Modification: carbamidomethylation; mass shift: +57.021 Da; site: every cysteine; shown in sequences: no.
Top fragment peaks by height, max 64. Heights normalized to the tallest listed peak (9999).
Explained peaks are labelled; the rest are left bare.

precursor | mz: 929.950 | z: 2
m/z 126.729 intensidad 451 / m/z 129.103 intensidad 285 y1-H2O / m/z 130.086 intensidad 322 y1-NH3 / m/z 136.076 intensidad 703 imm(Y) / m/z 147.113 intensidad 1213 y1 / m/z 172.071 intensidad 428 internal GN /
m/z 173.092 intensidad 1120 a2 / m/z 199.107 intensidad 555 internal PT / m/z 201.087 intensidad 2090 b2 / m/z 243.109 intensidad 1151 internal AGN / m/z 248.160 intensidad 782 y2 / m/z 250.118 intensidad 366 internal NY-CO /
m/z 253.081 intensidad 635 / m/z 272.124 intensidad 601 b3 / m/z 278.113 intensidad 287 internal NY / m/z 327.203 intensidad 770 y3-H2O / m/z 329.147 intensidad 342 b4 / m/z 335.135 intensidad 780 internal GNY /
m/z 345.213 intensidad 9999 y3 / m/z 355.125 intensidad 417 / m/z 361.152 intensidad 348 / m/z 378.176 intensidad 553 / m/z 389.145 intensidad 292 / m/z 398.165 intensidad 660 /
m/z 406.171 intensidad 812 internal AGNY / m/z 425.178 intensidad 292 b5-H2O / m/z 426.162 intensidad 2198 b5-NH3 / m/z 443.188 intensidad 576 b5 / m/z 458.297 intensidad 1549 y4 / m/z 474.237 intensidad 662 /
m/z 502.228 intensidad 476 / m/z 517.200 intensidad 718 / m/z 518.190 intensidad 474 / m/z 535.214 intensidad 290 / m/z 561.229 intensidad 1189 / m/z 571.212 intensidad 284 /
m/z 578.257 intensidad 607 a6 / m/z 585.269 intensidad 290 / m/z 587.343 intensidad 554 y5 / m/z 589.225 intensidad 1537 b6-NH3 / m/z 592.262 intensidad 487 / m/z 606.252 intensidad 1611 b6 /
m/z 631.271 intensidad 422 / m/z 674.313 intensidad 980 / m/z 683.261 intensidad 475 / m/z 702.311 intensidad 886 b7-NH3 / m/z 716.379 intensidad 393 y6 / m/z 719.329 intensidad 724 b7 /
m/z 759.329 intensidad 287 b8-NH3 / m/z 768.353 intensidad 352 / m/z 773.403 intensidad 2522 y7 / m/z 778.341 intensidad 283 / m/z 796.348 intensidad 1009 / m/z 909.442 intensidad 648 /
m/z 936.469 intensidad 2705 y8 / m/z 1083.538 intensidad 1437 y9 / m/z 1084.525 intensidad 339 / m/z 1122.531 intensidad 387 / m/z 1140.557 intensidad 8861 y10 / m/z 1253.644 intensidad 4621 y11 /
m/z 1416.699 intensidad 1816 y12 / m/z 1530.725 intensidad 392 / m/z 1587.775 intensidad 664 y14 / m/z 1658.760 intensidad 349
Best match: AEAGNYLGFYGEEIPTK (confidence 0.99)
Mods: none | Chemical formula: C85H123N19O28 | Matched intensity: 80% | Cleavages seen: 15 of 16

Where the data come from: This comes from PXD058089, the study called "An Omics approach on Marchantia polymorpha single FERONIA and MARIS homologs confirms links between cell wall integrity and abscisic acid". The sample was prepared from Marchantia polymorpha. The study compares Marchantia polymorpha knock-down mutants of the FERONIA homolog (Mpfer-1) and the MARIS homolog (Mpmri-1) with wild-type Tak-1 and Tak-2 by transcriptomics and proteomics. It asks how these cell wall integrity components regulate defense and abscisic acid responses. Sample details: run type: fraction series; material: thallus with rhizoids; pooled conditions: Tak-1, Tak-2, Mpfer-1, Mpmri-1; extract: strong cation exchange fractionation; fraction: SCX fraction 5. enzyme=trypsin. Measured on Q Exactive Plus (HCD).